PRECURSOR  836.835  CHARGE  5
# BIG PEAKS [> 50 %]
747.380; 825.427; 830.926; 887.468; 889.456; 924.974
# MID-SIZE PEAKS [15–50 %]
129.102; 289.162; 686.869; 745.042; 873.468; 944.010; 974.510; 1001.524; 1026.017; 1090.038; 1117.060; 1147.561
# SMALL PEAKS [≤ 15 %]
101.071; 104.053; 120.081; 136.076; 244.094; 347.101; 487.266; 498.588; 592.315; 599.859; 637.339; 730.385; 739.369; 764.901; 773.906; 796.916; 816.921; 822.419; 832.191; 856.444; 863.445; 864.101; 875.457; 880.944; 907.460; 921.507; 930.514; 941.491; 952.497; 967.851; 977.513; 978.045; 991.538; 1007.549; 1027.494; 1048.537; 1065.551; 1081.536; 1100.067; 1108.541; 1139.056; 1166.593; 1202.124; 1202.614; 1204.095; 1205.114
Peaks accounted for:
y(2) +NR: 289.162
y(8): 907.460
y(13) 2+: 747.380
y(13) 3+: 498.588
y(14) 2+ +V: 796.916
y(15) 2+ +G: 825.427
y(16) 2+ +Q: 889.456
y(17) 2+ +A: 924.974
y(18) 2+ +V: 974.510
y(19) 2+ +C: 1026.017
y(20) 2+ +Q: 1090.038
y(21) 2+ +D: 1147.561
y(22) 2+ +I: 1204.095
b(11) 2+: 637.339
b(12) 2+ +V: 686.869
b(13) 2+ +S: 730.385
b(13) 3+: 487.266
b(14) 2+ +S: 773.906
b(15) 2+ +N: 830.926
b(16) 2+ +I: 887.468
b(17) 2+ +I: 944.010
b(18) 2+ +D: 1001.524
b(19) 2+ +Q: 1065.551
b(20) 2+ +C: 1117.060
b(20) 3+: 745.042
b(21) 2+ +V: 1166.593
b(22) 2+ +A: 1202.124
b(24) 3+ +QG: 863.445
y(15)-NH3 2+: 816.921
y(16)-NH3 2+: 880.944
y(20)-NH3 2+: 1081.536
y(21)-NH3 2+: 1139.056
b(14)-H2O 2+: 764.901
b(15)-NH3 2+: 822.419
b(20)-NH3 2+: 1108.541
int(DQ): 244.094
int(DQC): 347.101
imm(Q): 101.071
imm(F): 120.081
imm(Y): 136.076
Possible sequences:
* AREANVYRLAEVSSNIIDQCVAQGVPFGREYGGLLDNR (90%)
Modified residues: none; Intensity explained: 82%; Cleavages seen: 17 of 37; Source protein: succinate dehydrogenase (Amuc_0985, B2UQS9); Residues: 116-153

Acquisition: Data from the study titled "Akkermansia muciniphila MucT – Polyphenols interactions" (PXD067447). organism=Akkermansia muciniphila ATCC BAA-835. Sample details: strain: MucT (ATCC BAA-835); material: cells; medium: basal medium; treatment: vehicle control; time: 21 h. The protease here was trypsin. Fragmentation was carried out by HCD, with Orbitrap Exploris 480 as the instrument.